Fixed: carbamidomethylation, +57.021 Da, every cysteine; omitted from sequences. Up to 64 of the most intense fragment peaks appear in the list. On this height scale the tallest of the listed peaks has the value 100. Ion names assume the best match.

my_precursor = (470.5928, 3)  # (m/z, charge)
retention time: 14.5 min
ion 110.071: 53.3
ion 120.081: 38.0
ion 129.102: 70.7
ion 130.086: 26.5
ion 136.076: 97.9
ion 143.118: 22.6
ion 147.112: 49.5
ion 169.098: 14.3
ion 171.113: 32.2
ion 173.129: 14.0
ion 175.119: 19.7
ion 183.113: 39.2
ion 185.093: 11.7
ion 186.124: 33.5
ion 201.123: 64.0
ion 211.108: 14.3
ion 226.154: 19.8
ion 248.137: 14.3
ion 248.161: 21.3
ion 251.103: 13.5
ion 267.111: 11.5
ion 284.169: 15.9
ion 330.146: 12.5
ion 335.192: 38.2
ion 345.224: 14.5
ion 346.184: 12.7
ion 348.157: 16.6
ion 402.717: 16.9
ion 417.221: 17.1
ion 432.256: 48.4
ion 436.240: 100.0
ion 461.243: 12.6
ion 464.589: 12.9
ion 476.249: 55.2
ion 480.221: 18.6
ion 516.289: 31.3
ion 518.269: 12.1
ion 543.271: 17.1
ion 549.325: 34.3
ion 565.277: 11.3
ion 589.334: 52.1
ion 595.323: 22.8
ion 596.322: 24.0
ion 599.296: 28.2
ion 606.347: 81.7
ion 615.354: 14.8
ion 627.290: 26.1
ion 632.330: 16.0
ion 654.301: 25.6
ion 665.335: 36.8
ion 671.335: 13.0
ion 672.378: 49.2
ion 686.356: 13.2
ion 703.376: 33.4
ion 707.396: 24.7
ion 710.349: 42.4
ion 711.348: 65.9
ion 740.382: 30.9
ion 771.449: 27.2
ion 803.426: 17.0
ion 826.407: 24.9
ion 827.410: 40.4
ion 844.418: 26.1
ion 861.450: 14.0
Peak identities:
147.112  y1
248.161  y2
335.192  y3
436.240  y4
549.325  y5
606.347  y6
707.396  y7
226.154  b2
476.249  b4
589.334  b5
703.376  b6
402.717  b7(2+)
861.450  b8
632.330  b12(2+)
129.102  y1-H2O
130.086  y1-NH3
803.426  y8-H2O
686.356  b6-NH3
844.418  b8-NH3
464.589  prec-H2O(3+)
330.146  int. PSY-H2O
348.157  int. PSY
461.243  int. PSYL
136.076  imm. Y
Peptide call: KPSYLNTGLTSTK
Estimated probability: 99%
Stretches of unproven order: K1-P2, S3-Y4
Probable second peptide in the scan: AVVGVVAGGGR [z=2] - b2 171.113, y1 175.119, y4 346.184, y5 417.221, y6 516.289, y7 615.354, y8 672.378, y9 771.449

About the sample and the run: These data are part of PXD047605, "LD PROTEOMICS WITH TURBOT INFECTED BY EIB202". The sample is from Scophthalmus maximus. Recorded for this sample: material: liver lipid droplets; time: 48 hours post-injection; treatment: PBS injection (control). Enzymatic digestion was performed using trypsin. Data were collected with HCD fragmentation on Q Exactive HF.